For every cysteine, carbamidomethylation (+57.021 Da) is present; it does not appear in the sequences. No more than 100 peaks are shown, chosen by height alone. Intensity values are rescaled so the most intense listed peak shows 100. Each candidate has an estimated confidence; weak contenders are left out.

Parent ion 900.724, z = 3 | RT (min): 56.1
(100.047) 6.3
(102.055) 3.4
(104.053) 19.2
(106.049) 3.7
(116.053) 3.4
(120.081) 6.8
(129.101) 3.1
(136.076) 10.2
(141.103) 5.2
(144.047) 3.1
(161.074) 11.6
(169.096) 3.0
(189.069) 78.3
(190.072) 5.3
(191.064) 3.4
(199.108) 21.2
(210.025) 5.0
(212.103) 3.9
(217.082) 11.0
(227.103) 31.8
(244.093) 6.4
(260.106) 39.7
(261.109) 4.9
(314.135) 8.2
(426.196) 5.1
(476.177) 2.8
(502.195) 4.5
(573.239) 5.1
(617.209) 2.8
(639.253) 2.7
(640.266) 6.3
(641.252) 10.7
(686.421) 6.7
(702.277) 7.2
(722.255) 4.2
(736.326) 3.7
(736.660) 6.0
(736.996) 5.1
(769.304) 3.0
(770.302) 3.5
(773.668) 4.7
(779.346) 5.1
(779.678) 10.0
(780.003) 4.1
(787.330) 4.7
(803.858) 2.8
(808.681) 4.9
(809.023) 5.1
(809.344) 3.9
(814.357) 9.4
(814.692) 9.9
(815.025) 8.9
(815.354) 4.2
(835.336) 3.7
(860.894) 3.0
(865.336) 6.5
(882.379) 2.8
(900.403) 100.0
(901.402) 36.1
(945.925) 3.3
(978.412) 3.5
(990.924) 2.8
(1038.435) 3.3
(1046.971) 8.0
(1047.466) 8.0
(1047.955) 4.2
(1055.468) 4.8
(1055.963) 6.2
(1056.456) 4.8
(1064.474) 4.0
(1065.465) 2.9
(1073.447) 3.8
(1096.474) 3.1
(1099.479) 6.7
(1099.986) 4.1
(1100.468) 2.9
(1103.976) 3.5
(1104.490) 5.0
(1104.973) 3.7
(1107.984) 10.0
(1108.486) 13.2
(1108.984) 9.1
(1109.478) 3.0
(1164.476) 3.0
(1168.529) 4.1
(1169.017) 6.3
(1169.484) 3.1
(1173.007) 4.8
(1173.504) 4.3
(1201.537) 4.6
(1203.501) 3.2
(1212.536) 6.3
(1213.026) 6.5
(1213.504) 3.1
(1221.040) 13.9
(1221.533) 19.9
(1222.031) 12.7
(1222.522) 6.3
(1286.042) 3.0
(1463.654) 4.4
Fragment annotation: y1 (106.05), y7 (722.26), y8 (835.34), y10 (1073.45), y11 (1201.54), y13 (1463.65), y19^2 (1064.47), y20^2 (1107.98), y22^2 (1221.04), b2 (189.07), b3 (260.11), b6 (573.24), b15^2 (814.36), y2-H2O (217.08), y19-H2O^2 (1055.47), y20-NH3^2 (1099.48), y22-NH3^2 (1212.54), a2 (161.07), int. AP-CO (141.10), int. AP (169.10), int. PE-CO (199.11), int. PE (227.10), int. NE (244.09), int. PES (314.14), int. PESGM (502.20), E immonium (102.06), M immonium (104.05), F immonium (120.08), Y immonium (136.08), b2+i (190.07), b3+i (261.11), y19-H2O^2+i (1055.96), y19-H2O^2+2i (1056.46), y20-NH3^2+i (1099.99), y20^2+i (1108.49), y20^2+2i (1108.98), y20^2+3i (1109.48), y22^2+i (1221.53), y22^2+2i (1222.03)
Likeliest peptide: MGAPESGMAEYLFDKHTLGNSDNES (confident, 99%)
Formula: C113H170N30O43S2
Calculated mass: 2699.1479 Da
Explained intensity: 51%
Cleavages seen: 10 of 24
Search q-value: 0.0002
Precursor neutral mass: 2699.150 Da
Residues whose order the peaks leave open: M1-G2, P4-E5, G7-L12, F13-D14, H16-T17, G19-E24

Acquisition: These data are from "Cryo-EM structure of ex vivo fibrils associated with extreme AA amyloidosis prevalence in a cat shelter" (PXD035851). The origin of the sample is Felis catus. Sample conditions: strain: domestic short hair; material: kidney; health: AA amyloidosis with renal failure; setting: animal shelter. The digesting enzyme was trypsin. Fragmentation: HCD; instrument: Q Exactive.